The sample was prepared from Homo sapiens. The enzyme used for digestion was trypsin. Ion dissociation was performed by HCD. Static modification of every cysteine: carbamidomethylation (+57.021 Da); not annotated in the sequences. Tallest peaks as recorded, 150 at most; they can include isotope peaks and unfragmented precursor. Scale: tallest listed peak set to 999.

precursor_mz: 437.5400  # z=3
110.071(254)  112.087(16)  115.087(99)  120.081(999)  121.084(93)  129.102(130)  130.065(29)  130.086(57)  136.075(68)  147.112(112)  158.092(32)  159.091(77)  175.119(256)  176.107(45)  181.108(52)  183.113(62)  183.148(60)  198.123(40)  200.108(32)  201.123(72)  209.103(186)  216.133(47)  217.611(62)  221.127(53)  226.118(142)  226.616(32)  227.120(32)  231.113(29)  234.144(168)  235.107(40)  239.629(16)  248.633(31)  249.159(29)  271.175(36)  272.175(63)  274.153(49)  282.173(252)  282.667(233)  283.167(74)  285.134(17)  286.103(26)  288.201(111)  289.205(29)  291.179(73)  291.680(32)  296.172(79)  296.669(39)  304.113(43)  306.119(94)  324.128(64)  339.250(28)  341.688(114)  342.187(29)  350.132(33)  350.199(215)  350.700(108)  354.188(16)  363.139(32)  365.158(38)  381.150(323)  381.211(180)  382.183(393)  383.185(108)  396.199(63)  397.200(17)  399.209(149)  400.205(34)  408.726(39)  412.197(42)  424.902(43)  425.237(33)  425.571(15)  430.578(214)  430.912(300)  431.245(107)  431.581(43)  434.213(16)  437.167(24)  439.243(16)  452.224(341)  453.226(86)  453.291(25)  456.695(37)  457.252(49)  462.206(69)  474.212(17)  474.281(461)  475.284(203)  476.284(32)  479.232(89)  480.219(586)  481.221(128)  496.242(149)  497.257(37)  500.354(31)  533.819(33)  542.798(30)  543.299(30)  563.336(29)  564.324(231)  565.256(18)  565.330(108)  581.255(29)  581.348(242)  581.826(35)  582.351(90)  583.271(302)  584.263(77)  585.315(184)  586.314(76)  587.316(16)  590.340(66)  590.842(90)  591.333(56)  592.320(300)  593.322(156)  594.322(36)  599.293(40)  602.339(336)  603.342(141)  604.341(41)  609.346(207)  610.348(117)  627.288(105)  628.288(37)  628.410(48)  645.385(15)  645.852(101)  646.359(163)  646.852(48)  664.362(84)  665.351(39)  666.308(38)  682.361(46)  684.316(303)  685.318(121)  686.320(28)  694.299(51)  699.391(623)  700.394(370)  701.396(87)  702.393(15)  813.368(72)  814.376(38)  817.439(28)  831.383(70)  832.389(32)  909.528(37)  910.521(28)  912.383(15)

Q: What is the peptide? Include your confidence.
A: HADGVFTSDFSK (99%)

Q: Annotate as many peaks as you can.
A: 147.11 = y1 | 234.14 = y2 | 381.21 = y3 | 496.24 = y4 | 583.27 = y5 | 684.32 = y6 | 831.38 = y7 | 209.10 = b2 | 324.13 = b3 | 381.15 = b4 | 480.22 = b5 | 627.29 = b6 | 129.10 = y1-H2O | 130.09 = y1-NH3 | 216.13 = y2-H2O | 565.26 = y5-H2O | 666.31 = y6-H2O | 813.37 = y7-H2O | 306.12 = b3-H2O | 363.14 = b4-H2O | 462.21 = b5-H2O | 912.38 = b9-H2O | 456.70 = b9-H2O^2 | 181.11 = a2 | 452.22 = a5 | 599.29 = a6 | 286.10 = TSD-H2O internal | 304.11 = TSD internal | 350.13 = SDF internal | 437.17 = SDFS internal | 110.07 = immonium H | 120.08 = immonium F | 121.08 = immonium F iso1 | 453.23 = a5 iso1 | 481.22 = b5 iso1 | 628.29 = b6 iso1 | 685.32 = y6 iso1 | 686.32 = y6 iso2 | 814.38 = y7-H2O iso1 | 832.39 = y7 iso1

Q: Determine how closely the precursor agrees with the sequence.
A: The theoretical m/z is 437.5386, which gives an error of +3.3 ppm.

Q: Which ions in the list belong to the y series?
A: y1, y2, y3, y4, y5, y6 and y7.